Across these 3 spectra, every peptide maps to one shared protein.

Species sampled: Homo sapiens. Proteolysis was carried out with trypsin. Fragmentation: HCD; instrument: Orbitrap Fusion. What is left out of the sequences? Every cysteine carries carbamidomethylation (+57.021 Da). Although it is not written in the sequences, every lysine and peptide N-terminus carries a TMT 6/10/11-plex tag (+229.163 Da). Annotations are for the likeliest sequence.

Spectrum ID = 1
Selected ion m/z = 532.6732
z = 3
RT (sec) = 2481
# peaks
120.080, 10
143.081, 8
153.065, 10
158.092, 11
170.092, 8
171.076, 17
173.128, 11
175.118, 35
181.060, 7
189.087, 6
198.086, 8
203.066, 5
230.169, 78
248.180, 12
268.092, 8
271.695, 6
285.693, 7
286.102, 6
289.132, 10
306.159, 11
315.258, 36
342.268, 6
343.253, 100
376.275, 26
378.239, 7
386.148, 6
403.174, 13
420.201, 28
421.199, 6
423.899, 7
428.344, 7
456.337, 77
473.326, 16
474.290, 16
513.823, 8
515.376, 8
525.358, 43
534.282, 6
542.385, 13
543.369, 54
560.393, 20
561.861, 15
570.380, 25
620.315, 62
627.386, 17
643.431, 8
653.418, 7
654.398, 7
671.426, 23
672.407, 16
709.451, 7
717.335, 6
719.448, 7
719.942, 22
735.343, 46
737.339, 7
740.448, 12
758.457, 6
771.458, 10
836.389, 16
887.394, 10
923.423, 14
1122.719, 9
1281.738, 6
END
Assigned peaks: y1 at 376.275, y2 at 473.326, y3 at 570.380, y3++ at 285.693, y8 at 1122.719, y8++ at 561.861, y9++ at 627.386, b1 at 343.253, b2 at 474.290, b5 at 771.458, b7++ at 513.823, y4-NH3 at 709.451, a1 at 315.258, intact tag at 230.169
Rank 1: IMPTVVRPPK
Est. probability: 99%

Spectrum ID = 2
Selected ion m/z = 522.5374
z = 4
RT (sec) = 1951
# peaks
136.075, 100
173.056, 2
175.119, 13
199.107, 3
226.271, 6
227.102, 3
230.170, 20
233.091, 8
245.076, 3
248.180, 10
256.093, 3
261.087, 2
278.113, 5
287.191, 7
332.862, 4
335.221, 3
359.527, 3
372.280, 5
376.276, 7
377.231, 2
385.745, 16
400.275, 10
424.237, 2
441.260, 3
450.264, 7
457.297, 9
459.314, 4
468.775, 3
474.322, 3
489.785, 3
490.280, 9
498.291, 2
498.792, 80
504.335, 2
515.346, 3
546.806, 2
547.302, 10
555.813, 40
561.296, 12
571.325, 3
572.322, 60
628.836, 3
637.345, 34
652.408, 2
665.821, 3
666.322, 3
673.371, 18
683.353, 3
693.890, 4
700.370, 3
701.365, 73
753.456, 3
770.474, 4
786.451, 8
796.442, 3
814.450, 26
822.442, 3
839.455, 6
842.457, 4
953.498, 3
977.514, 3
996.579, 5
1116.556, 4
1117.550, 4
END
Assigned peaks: y1 at 175.119, y3++ at 335.221, y4 at 770.474, y4++ at 385.745, y5++ at 450.264, y6 at 996.579, y6++ at 498.792, y6+++ at 332.862, y7++ at 555.813, y8++ at 637.345, y9++ at 693.890, b1 at 287.191, b2 at 400.275, b3 at 457.297, b4 at 572.322, b5 at 701.365, b6 at 814.450, b7 at 977.514, y2-NH3 at 515.346, y3-NH3 at 652.408, y4-NH3 at 753.456, y4-NH3++ at 377.231, y5-H2O++ at 441.260, y6-H2O++ at 489.785, y6-NH3++ at 490.280, y7-H2O++ at 546.806, y7-NH3++ at 547.302, y8-NH3++ at 628.836, b5-H2O at 683.353, b6-H2O at 796.442, a2 at 372.280, a5 at 673.371, a6 at 786.451, int GD at 173.056, int PE-CO at 199.107, int PE at 227.102, int DE at 245.076, int YN at 278.113, Imm-Y at 136.075, intact tag at 230.170
Rank 1: GIGDELYNPETHKR
Est. probability: 99%

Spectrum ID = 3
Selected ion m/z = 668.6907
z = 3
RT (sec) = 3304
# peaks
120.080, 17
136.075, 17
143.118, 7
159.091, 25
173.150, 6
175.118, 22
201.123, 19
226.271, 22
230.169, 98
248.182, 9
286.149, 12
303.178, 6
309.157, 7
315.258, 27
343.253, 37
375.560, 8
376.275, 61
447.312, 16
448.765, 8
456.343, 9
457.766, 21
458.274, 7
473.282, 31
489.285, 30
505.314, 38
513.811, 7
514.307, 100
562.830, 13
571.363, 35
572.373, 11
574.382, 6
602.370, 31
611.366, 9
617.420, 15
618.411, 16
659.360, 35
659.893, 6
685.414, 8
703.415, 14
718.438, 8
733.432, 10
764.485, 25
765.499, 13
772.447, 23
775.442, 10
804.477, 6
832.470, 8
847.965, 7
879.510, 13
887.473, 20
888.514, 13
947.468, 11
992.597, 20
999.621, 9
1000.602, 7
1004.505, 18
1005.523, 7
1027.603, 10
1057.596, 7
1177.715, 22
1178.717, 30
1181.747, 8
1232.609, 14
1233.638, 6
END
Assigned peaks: y1 at 175.118, y2 at 303.178, y4 at 473.282, y5 at 659.360, y6 at 772.447, y7 at 887.473, b3 at 489.285, b4 at 602.370, b5 at 703.415, b6 at 832.470, b8 at 1004.505, b10 at 1232.609, y2-NH3 at 286.149, b5-H2O at 685.414, Imm-W at 159.091, intact tag at 230.169
Rank 1: TGTLTEDGLDLWGIQR
Est. probability: 99%

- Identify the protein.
  Polyamine-transporting ATPase 13A3 (ATP13A3, Q9H7F0).

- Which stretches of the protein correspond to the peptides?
  GIGDELYNPETHKR (343-356), TGTLTEDGLDLWGIQR (500-515), IMPTVVRPPK (586-595).

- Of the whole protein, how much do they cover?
  They cover 40 of 1226 residues (3%).